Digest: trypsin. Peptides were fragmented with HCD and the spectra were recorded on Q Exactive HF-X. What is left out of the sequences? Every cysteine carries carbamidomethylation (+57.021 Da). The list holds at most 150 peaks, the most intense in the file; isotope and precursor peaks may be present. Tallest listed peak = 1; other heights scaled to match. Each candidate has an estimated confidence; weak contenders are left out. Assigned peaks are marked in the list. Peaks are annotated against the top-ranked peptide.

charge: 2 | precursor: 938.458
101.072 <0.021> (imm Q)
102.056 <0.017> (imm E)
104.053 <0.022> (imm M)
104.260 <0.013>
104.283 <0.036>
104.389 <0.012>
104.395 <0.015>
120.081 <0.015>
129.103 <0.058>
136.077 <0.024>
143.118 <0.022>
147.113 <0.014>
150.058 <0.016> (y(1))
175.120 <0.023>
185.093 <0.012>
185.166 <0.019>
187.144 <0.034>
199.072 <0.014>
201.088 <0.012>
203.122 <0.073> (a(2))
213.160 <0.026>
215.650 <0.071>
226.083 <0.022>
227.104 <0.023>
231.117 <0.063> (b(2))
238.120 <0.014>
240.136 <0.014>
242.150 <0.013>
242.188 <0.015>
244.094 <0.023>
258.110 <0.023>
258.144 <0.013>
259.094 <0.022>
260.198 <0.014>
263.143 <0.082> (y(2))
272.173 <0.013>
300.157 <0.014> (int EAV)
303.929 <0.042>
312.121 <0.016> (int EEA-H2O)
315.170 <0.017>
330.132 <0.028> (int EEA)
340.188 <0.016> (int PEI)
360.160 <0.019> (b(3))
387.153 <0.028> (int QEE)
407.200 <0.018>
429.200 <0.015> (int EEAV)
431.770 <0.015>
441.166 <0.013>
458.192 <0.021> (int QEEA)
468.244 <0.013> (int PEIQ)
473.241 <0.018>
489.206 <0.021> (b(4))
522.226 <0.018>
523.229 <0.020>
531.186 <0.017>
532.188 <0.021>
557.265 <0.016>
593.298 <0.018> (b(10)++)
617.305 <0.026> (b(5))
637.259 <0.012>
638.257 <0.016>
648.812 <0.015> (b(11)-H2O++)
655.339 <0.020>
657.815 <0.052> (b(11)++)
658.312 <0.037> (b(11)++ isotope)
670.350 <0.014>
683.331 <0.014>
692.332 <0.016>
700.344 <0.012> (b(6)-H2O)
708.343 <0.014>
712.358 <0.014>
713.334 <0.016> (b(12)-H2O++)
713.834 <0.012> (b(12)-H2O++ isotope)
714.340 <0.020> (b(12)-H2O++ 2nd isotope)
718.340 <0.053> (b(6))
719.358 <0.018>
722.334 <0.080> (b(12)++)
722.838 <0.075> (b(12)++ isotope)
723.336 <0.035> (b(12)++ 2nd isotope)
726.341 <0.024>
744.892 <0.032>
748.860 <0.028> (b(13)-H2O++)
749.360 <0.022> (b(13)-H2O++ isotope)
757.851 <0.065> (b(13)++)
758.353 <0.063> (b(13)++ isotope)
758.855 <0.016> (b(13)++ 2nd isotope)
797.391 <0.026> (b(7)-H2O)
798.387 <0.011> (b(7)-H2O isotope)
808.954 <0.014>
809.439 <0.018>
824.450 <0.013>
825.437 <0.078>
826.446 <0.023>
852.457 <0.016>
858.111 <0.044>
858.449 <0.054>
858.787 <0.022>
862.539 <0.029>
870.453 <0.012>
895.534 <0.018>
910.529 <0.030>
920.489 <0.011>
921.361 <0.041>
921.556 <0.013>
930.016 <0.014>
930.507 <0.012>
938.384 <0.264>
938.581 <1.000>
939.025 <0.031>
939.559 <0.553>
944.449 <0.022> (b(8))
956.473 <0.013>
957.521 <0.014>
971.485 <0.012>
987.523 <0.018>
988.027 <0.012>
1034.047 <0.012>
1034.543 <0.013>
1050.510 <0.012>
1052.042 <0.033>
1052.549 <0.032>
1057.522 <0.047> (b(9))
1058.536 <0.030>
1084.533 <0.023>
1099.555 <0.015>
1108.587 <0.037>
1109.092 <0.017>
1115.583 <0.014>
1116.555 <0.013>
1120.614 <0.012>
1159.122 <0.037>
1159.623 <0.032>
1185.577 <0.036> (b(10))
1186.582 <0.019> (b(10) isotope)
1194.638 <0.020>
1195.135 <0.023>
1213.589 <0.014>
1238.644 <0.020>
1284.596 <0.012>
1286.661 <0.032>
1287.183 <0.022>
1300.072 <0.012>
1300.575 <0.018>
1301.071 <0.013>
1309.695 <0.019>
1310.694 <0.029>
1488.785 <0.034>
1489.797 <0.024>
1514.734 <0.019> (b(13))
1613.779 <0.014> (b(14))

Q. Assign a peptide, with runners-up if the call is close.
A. MVEEKTPEIQEEAVLM
Confidence in the match: 99%

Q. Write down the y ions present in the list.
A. y1 and y2.